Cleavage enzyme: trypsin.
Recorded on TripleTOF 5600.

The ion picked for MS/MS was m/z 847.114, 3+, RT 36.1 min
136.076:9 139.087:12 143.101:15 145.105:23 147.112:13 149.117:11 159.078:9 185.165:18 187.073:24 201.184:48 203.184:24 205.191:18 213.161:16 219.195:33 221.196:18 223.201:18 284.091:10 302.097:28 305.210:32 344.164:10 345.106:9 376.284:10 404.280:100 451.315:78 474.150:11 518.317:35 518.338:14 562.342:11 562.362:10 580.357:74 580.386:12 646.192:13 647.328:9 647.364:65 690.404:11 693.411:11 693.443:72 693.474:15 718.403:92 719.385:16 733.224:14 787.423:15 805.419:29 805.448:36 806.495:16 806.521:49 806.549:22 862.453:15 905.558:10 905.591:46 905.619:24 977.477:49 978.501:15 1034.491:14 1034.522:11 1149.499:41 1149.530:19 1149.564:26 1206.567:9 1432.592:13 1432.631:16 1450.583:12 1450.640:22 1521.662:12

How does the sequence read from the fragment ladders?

From precursor m/z 847.114 and charge 3+, the neutral mass comes to 2538.320 Da.

y ladder, read from the C-terminal end, beginning with water plus a proton (19.018):
y1 451.315: +432.297 = K(+304.21)
y2 580.357: +129.042 = E
y3 693.443: +113.086 = L/I
y4 806.521: +113.078 = L/I
y5 905.591: +99.070 = V
Mass difference, last y ion to MH+: 1633.74 = a gap of unknown composition

The b ladder begins at 1.007 (a proton) and is read from the N-terminus:
b1 404.280: +403.273 = V with the terminal +304.21
b2 518.317: +114.037 = N
b3 647.364: +129.047 = E
b4 718.403: +71.039 = A
b5 805.448: +87.045 = S
b6 862.453: +57.005 = G
b7 977.477: +115.024 = D
b8 1034.491: +57.014 = G
b9 1149.530: +115.039 = D
b10 1206.567: +57.037 = G
b12 1450.640: +244.073 = possibly D + E, or M(+15.99) + P
b13 1521.662: +71.022 = A

The complement of y 905.591 lies 113.08 from b 1521.662: L/I

So far the sequence reads [+304.2054]-VNEASGDGDG[244.073]ALVLLEK[+304.2054], with masses in place of the unread parts. I and L are not distinguished.

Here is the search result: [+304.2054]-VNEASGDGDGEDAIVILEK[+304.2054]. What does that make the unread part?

244.073: ED, 244.070 by calculation
Total: 2538.327 Da calculated, 2538.320 Da from the precursor.

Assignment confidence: near certain, 99%
Fragment annotation: 404.28 (b1); 718.40 (b4); 451.32 (y1); 580.36 (y2); 693.44 (y3); 647.36 (b3); 806.52 (y4); 977.48 (b7); 905.59 (y5); 805.45 (b5); 518.32 (b2); 305.21 (tag ion); 302.10 (int(DGE)); 187.07 (int(GE)); 1450.64 (b12); 1149.53 (b9); 185.17 (int(IV-CO)); 1432.63 (b12-H2O); 213.16 (int(IV)); 787.42 (b5-H2O); 862.45 (b6); 1034.49 (b8); 1521.66 (b13); 562.34 (y2-H2O); 690.40 (a4); 376.28 (a1); 345.11 (int(GDGD)); 1206.57 (b10)